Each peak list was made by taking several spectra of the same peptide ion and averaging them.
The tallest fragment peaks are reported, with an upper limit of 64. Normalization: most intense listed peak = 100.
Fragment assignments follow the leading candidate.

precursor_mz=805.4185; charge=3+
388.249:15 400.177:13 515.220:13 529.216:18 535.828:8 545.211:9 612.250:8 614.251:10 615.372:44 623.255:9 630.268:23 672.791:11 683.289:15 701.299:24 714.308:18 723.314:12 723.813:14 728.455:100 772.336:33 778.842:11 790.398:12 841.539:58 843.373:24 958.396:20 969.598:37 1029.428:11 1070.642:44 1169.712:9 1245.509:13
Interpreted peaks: 388.249 y4, 615.372 y6 +NL, 728.455 y7 +L, 841.539 y8 +I, 969.598 y9 +Q, 1070.642 y10 +T, 535.828 y10(2+), 1169.712 y11 +V, 400.177 b4, 529.216 b5 +E, 630.268 b6 +T, 701.299 b7 +A, 772.336 b8 +A, 843.373 b9 +A, 958.396 b10 +D, 1029.428 b11 +A, 1245.509 b13 +TD, 612.250 b6-H2O, 683.289 b7-H2O
Best candidate: DVGQETAAADATDVTQILNLAVAK, 0.99
Theoretical neutral mass: 2413.2336 Da; Share of listed intensity explained: 81%; Residues whose order the peaks leave open: D1-Q4, T12-D13, N19-L20, A21-K24

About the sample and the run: Organism of origin: Zea mays. Fragmentation type: CID.